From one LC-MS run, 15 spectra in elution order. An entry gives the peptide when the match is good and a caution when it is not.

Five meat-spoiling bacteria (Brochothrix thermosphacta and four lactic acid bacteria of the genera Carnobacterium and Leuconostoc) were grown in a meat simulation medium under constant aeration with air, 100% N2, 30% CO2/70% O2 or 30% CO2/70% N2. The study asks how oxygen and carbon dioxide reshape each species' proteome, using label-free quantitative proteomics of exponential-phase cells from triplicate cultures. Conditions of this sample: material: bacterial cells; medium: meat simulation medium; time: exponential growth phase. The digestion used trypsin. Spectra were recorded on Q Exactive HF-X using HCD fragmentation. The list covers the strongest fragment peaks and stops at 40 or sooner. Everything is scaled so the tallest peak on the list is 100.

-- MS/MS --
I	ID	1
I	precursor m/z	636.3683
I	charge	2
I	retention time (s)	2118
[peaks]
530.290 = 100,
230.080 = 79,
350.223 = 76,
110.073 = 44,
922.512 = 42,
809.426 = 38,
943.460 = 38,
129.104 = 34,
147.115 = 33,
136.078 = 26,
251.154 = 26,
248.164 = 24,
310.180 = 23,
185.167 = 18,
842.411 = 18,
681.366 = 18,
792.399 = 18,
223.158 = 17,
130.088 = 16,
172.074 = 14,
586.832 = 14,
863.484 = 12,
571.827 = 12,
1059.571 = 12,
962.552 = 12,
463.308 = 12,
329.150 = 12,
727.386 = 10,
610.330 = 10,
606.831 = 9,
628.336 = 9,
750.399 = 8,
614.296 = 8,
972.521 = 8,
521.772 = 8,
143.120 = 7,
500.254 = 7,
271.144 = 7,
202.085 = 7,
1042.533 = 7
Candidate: VLHIQASGGVYK
Confidence: 0.99
Explained peaks: imm H 110.073, y1-H2O+ 129.104, y1-NH3+ 130.088, imm Y 136.078, y1+ 147.115, a2+ 185.167, int(SGG) 202.085, int(LH-CO) 223.158, int(LH) 251.154, y2+ 310.180, b3+ 350.223, b4+ 463.308, y10-NH3++ 521.772, y10++ 530.290, y11++ 586.832, y6+ 610.330, y7+ 681.366, y8-NH3+ 792.399, y8+ 809.426, b9+ 863.484, y9+ 922.512, b10+ 962.552, y10+ 1059.571

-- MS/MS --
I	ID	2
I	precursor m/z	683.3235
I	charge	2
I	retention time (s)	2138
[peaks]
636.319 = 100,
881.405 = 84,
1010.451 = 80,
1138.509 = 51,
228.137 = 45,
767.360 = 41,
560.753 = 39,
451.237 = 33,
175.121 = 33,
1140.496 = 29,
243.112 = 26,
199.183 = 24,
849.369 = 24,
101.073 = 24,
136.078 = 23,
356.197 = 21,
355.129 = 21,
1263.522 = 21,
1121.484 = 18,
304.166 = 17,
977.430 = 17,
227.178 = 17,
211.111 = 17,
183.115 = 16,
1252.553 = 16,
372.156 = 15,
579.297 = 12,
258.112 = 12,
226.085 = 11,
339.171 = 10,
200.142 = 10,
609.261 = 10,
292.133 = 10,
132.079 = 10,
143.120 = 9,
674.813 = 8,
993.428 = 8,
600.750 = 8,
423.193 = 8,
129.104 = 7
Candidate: INQENMGQFER
Confidence: 0.99
Explained peaks: imm Q 101.073, y1+ 175.121, a2+ 200.142, b2-NH3+ 211.111, b2+ 228.137, int(NQ) 243.112, int(QE) 258.112, y2+ 304.166, b3-NH3+ 339.171, b3+ 356.197, int(NQE) 372.156, y3+ 451.237, y9-H2O++ 560.753, y4+ 579.297, y5+ 636.319, precursor-NH3++ 674.813, y6+ 767.360, y7+ 881.405, y8-NH3+ 993.428, y8+ 1010.451, y9-NH3+ 1121.484, y9+ 1138.509, y10+ 1252.553

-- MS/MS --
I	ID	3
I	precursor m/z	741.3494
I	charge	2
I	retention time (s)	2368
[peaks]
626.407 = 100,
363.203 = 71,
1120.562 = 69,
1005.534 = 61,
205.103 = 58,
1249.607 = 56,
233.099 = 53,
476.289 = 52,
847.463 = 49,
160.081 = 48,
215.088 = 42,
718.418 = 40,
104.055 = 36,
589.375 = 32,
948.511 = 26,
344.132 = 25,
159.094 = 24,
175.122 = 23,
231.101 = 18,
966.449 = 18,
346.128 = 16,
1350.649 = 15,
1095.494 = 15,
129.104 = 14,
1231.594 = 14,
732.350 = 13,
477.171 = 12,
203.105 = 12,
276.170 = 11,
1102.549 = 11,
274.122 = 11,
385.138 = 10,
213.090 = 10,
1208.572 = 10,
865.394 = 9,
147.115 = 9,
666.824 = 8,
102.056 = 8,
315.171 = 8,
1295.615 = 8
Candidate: MTEDGTEEIISTR
Confidence: 0.90
Explained peaks: imm E 102.056, imm M 104.055, y1+ 175.122, int(TE-CO) 203.105, a2+ 205.103, int(TE-H2O) 213.090, b2-H2O+ 215.088, int(TE) 231.101, b2+ 233.099, y2+ 276.170, b3-H2O+ 344.132, int(TED) 346.128, y3+ 363.203, y4+ 476.289, b4+ 477.171, y5+ 589.375, y12-H2O++ 666.824, y6+ 718.418, precursor-H2O++ 732.350, y7+ 847.463, y8+ 948.511, y9+ 1005.534, y10-H2O+ 1102.549, y10+ 1120.562, y11-H2O+ 1231.594, y11+ 1249.607, y12+ 1350.649
Another precursor seems to contribute: WSIETDTTNEGTK/2 at m/z 741.35, with y1+ 147.115, b2+ 274.122, y9+ 966.449, y10+ 1095.494, y11+ 1208.572, y12+ 1295.615

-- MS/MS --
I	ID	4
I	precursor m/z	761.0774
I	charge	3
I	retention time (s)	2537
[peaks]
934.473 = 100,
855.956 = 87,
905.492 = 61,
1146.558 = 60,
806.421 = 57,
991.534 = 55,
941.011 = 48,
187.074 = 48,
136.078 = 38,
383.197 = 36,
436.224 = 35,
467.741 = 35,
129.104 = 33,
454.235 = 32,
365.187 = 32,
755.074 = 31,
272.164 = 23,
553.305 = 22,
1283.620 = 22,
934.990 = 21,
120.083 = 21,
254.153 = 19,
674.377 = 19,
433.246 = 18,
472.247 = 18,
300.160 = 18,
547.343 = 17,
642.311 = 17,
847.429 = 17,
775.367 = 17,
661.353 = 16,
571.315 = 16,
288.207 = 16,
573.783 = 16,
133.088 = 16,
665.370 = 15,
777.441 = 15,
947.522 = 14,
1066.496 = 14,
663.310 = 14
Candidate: EGLTAVVSIKHPDPQFEGQTK
Confidence: 0.99
Explained peaks: imm F 120.083, y1-H2O+ 129.104, b2+ 187.074, a3+ 272.164, b3+ 300.160, b4-H2O+ 383.197, y4+ 433.246, b5-H2O+ 454.235, y8++ 467.741, b5+ 472.247, b6-H2O+ 553.305, b6+ 571.315, y10++ 573.783, y11++ 642.311, b13-H2O++ 665.370, b13++ 674.377, precursor-H2O+++ 755.074, y14++ 806.421, y15++ 855.956, y16++ 905.492, y8+ 934.473, y17++ 941.011, y18++ 991.534, y10+ 1146.558, y11+ 1283.620

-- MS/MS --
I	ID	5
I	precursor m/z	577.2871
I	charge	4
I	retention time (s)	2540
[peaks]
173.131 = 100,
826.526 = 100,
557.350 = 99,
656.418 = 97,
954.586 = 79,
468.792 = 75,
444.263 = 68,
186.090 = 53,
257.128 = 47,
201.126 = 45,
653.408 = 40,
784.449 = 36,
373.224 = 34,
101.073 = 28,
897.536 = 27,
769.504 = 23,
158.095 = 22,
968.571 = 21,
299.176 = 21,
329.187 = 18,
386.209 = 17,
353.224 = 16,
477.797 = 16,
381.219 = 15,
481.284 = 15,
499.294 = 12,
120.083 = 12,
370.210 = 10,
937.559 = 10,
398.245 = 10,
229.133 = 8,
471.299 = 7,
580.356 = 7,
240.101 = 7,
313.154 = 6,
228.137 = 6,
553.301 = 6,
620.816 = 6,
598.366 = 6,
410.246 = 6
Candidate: QGIHPEYHPVVFM[+15.9949]DSTTGFK
Confidence: 0.60
Other possibilities: something unlisted (confidence 0.40)
Explained peaks: a1+ 101.073, imm F 120.083, a2+ 158.095, b2+ 186.090, b3+ 299.176, y5+ 553.301, b11-NH3++ 620.816

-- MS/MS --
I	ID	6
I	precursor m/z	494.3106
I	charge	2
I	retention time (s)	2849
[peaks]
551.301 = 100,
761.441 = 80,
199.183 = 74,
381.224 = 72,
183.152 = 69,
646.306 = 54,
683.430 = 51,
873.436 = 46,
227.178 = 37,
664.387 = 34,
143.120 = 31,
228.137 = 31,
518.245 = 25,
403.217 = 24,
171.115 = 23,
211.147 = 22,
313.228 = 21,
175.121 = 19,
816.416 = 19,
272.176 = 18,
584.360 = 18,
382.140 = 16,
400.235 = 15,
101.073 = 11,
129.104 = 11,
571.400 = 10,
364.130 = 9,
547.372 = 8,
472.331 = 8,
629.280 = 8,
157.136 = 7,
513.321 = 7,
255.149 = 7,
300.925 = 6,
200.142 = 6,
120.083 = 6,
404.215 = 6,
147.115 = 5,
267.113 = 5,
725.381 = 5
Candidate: ILPIGGYVR
Confidence: 0.98
Explained peaks: int(IG-CO) 143.120, int(IG) 171.115, y1+ 175.121, int(LP-CO) 183.152, a2+ 199.183, int(LP) 211.147, b2+ 227.178, int(IGG) 228.137, y7++ 381.224, y5+ 551.301, y6+ 664.387, y7+ 761.441

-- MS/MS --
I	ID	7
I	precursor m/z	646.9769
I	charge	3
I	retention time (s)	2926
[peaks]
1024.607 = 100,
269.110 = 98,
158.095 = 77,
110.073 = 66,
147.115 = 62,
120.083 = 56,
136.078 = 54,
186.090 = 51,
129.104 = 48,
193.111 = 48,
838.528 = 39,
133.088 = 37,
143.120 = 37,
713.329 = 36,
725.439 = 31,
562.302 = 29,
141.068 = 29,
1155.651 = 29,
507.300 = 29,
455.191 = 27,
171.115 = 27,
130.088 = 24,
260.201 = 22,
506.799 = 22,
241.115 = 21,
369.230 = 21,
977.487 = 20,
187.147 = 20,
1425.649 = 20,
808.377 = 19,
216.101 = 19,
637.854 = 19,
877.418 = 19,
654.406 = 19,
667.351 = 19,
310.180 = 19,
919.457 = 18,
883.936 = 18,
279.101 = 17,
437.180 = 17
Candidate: NANTIDDAFNYDKFYK
Confidence: 0.90
Explained peaks: imm F 120.083, y1-H2O+ 129.104, y1-NH3+ 130.088, imm Y 136.078, y1+ 147.115, a2+ 158.095, b2+ 186.090, y2+ 310.180, y11++ 713.329, y14++ 877.418, y7+ 977.487, y11+ 1425.649

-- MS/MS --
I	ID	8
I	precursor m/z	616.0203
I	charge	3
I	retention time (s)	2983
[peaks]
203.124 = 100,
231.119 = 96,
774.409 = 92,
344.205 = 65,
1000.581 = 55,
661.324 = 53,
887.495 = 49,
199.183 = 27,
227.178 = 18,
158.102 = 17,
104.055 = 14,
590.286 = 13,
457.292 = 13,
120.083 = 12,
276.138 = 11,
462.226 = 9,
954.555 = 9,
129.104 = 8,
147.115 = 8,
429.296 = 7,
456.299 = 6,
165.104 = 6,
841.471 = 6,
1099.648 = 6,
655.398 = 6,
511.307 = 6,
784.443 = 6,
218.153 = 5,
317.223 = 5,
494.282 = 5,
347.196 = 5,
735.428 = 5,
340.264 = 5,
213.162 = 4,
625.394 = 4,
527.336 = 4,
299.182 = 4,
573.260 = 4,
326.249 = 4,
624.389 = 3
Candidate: GHTVVLQIDVEQAPLAR
Confidence: 0.90
Explained peaks: y4+ 456.299, b5+ 494.282, y5+ 527.336, y6+ 655.398, b7+ 735.428, y7+ 784.443
Another precursor seems to contribute: MVLILAQDEAK/2 at m/z 615.85, with y1+ 147.115, y2+ 218.153, b2+ 231.119, b3+ 344.205, y3+ 347.196, b4+ 457.292, y4+ 462.226, y5+ 590.286, y6+ 661.324, y7+ 774.409, y8+ 887.495, y9+ 1000.581, y10+ 1099.648

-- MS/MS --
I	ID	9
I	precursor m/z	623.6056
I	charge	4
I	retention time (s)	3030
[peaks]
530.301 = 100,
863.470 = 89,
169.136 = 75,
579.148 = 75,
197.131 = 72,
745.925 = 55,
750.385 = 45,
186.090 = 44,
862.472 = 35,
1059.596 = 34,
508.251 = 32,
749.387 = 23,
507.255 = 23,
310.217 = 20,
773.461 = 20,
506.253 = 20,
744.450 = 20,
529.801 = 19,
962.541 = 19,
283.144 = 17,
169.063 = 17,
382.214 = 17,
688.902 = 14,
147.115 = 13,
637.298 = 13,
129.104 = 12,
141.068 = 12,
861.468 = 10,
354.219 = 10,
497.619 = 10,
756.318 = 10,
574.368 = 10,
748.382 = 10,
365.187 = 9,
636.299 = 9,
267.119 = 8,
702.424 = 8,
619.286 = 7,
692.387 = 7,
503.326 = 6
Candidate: VQGHTQFIRPIVNPMAQAAALTK
Confidence: 0.90
Explained peaks: y1-H2O+ 129.104, y1+ 147.115, b13+++ 497.619, y5+ 503.326, y6+ 574.368, b12++ 688.902, y7+ 702.424, b13++ 745.925, y8+ 773.461

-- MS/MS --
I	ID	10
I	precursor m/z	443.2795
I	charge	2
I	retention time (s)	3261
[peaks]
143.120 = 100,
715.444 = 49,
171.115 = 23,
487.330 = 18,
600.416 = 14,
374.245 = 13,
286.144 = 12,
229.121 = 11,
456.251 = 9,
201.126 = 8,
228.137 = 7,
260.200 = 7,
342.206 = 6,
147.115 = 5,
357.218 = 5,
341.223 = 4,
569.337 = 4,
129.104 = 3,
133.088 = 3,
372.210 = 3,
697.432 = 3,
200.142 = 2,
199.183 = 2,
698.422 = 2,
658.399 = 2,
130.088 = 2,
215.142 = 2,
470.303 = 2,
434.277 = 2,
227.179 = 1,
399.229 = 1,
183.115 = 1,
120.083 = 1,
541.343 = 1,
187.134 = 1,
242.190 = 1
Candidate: GLDLLNLK
Confidence: 0.99
Explained peaks: y1-H2O+ 129.104, y1-NH3+ 130.088, a2+ 143.120, y1+ 147.115, b2+ 171.115, int(LL-CO) 199.183, int(LN-CO) 200.142, int(LD-CO) 201.126, int(LL) 227.179, int(LN) 228.137, int(LD) 229.121, y2-H2O+ 242.190, y2+ 260.200, b3+ 286.144, int(LLN) 341.223, int(LDL) 342.206, y3-NH3+ 357.218, y3+ 374.245, b4+ 399.229, precursor-H2O++ 434.277, int(DLLN) 456.251, y4-NH3+ 470.303, y4+ 487.330, y5+ 600.416, y6-H2O+ 697.432, y6-NH3+ 698.422, y6+ 715.444

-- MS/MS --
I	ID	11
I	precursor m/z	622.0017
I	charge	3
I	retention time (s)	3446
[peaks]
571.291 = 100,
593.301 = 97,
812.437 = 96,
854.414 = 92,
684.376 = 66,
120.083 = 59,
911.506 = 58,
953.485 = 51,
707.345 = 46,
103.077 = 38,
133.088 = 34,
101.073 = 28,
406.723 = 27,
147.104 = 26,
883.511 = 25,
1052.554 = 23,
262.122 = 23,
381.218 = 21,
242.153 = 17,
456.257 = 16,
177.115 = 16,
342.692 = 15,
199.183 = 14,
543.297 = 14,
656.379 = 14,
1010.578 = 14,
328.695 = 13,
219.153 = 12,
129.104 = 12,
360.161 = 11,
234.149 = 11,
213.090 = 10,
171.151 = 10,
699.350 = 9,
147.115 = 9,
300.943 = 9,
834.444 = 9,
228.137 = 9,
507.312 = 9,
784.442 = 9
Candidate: DREGIIQVVFNPDFSK
Confidence: 0.99
Explained peaks: imm Q 101.073, imm F 120.083, y1-H2O+ 129.104, y1+ 147.115, int(PD) 213.090, int(QV) 228.137, y2+ 234.149, int(IQ) 242.153, int(FN) 262.122, b6++ 342.692, int(PDF) 360.161, y3+ 381.218, b7++ 406.723, b8++ 456.257, a5+ 543.297, b5+ 571.291, y5+ 593.301, a6+ 656.379, b6+ 684.376, y6+ 707.345, a7+ 784.442, b7+ 812.437, y7+ 854.414, a8+ 883.511, b8+ 911.506, y8+ 953.485, b9+ 1010.578, y9+ 1052.554

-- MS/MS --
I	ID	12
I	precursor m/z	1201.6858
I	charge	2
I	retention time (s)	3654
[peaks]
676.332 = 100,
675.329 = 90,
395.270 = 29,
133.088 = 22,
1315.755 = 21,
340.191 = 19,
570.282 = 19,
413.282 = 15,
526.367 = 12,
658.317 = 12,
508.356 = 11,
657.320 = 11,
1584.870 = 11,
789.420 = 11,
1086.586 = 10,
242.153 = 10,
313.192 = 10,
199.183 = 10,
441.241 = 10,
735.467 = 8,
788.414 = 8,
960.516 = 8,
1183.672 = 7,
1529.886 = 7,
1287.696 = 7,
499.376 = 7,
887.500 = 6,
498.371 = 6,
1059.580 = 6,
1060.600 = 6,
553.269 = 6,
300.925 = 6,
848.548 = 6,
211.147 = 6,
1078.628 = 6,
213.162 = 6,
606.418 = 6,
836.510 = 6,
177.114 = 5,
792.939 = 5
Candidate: TSTLALTNATLPYALQIANQGIK
Confidence: 0.60
Other possibilities: something unlisted (confidence 0.40)
Explained peaks: y12+ 1315.755, y14+ 1529.886

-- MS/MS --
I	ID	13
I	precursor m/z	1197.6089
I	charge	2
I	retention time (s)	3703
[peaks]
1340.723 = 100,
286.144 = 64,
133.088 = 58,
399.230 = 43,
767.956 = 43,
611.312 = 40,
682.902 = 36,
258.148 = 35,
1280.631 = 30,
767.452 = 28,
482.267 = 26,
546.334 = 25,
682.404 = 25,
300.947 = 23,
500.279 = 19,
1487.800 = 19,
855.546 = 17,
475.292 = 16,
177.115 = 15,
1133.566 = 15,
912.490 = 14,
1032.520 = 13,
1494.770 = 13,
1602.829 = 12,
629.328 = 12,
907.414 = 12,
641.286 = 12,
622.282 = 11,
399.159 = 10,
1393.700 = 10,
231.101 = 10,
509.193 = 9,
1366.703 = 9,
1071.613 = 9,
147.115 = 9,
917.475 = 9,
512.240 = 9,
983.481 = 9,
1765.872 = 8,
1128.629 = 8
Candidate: EGTELELQTIFTDANNGVDSLK
Confidence: 0.90
Explained peaks: y1+ 147.115, b4-H2O+ 399.159, b5-H2O+ 512.240, b6-H2O+ 641.286, y9+ 917.475, b9-H2O+ 983.481, y10+ 1032.520, y11+ 1133.566, y12+ 1280.631, y13+ 1393.700, y14+ 1494.770

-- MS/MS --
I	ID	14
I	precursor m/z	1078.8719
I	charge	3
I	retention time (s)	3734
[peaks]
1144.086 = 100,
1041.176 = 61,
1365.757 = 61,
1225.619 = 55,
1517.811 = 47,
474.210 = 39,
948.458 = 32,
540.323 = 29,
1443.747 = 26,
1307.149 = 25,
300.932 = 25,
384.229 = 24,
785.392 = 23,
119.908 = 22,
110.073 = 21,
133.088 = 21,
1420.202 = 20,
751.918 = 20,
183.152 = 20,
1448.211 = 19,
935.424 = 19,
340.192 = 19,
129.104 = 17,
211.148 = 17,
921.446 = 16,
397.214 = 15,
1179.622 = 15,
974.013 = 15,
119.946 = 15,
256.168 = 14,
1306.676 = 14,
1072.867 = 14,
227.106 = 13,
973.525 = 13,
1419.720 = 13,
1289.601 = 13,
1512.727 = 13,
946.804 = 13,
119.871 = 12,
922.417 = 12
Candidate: LPEGPQYYPEDQVTDHPEYFIVSELIR
Confidence: 0.90
Explained peaks: imm H 110.073, a2+ 183.152, b2+ 211.148, int(PE) 227.106, b3+ 340.192, b4+ 397.214, y12++ 751.918, b7+ 785.392, b16++ 935.424, b8+ 948.458, y16++ 973.525, y26+++ 1041.176, precursor-H2O+++ 1072.867, y19++ 1144.086, y20++ 1225.619, b11+ 1289.601, y21++ 1307.149, y11+ 1365.757, y23++ 1419.720, y24++ 1448.211, y25++ 1512.727

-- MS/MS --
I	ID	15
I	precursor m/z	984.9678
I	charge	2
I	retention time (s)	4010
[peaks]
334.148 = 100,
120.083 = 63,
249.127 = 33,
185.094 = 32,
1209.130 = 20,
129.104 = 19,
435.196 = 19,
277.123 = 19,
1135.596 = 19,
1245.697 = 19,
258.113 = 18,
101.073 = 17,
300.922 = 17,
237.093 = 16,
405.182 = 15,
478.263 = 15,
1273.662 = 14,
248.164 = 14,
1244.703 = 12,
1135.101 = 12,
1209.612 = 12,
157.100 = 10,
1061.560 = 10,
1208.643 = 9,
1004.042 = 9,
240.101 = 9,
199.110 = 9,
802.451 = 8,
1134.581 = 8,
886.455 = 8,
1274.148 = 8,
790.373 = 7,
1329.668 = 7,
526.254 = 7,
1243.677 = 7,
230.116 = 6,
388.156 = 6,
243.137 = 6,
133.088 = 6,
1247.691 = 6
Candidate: ETALEYTLEELNGATPSM
Confidence: 0.60
Other possibilities: something unlisted (confidence 0.40)
Explained peaks: int(GAT) 230.116, y2+ 237.093, y3+ 334.148, y4+ 435.196, b5-H2O+ 526.254, y8+ 790.373